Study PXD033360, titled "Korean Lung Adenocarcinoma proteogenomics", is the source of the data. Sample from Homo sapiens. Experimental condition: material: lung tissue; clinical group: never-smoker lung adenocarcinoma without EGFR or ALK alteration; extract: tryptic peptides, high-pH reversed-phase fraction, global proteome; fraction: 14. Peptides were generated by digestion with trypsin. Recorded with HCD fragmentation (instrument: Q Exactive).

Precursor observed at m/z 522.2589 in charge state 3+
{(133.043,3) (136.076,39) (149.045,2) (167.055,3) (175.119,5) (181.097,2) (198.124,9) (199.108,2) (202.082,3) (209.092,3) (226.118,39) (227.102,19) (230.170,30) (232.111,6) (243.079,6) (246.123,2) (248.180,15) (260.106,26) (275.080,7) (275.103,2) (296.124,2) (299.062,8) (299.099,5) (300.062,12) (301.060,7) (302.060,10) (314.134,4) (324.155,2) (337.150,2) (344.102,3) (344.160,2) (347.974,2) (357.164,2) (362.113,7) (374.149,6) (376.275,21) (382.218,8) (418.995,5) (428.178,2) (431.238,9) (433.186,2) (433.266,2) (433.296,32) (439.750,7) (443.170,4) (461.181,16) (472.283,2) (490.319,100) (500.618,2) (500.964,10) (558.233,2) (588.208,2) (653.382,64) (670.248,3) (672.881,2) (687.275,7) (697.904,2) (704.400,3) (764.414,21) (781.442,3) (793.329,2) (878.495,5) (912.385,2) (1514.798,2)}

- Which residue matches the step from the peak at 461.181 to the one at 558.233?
  The interval measures 97.052 and matches proline (P), residue mass 97.053.

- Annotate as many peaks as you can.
  490.32 is y3 | 653.38 is y4 | 136.08 is immonium Y | 226.12 is int. PQ | 433.30 is y2 | 230.17 is intact tag | 260.11 is b2 | 764.41 is y5-NH3 | 376.28 is y1 | 227.10 is int. PE | 461.18 is b4 | 431.24 is y6-NH3^2 | 198.12 is int. PQ-CO | 275.08 is int. C[Carbamidomethyl]N | 362.11 is int. C[Carbamidomethyl]NS | 687.28 is b6 | 439.75 is y6^2 | 232.11 is a2 | 374.15 is b3 | 878.50 is y6 | 314.13 is int. SPE | 443.17 is b4-H2O | 209.09 is int. PE-H2O | 781.44 is y5 | 670.25 is b6-NH3 | 202.08 is int. NS | 133.04 is immonium C(cam) | 344.10 is int. C[Carbamidomethyl]NS-H2O | 428.18 is int. NSPE | 296.12 is int. SPE-H2O | 324.16 is int. PEP | 199.11 is int. PE-CO | 912.39 is b8 | 558.23 is b5 | 433.19 is a4

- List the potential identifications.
  VC[Carbamidomethyl]NSPEPQYGGK[TMT6plex] (99%)

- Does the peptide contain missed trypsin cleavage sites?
  It has none.

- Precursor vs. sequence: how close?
  The computed m/z is 522.2591; the error is therefore -0.4 ppm.